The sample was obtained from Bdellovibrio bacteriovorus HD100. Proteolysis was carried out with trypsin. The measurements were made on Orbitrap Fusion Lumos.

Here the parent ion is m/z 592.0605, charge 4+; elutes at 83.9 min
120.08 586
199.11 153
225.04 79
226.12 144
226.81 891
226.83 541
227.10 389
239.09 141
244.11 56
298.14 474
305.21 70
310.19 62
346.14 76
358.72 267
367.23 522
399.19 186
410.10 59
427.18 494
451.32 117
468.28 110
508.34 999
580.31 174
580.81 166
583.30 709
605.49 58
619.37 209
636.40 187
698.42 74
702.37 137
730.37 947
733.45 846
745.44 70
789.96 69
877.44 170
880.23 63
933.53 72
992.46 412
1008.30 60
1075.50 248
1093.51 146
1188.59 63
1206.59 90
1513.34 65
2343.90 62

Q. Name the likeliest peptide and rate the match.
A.
1. (tmtpro)-YDFFDTLPEAEPQGK(tmtpro) 99%

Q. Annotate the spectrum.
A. y1 = 451.32; y2 = 508.34; y3 = 636.40; y4 = 733.45; y4++ = 367.23; y6 = 933.53; y8++ = 580.31; b1 = 468.28; b2 = 583.30; b3 = 730.37; b4 = 877.44; b5 = 992.46; b6 = 1093.51; b7 = 1206.59; y3-NH3 = 619.37; y3-NH3++ = 310.19; y4-NH3++ = 358.72; b6-H2O = 1075.50; b7-H2O = 1188.59; a3 = 702.37; internal PE-CO = 199.11; internal PQ = 226.12; internal PE = 227.10; internal PEA = 298.14; internal PEAE = 427.18; immonium F = 120.08; intact tag = 305.21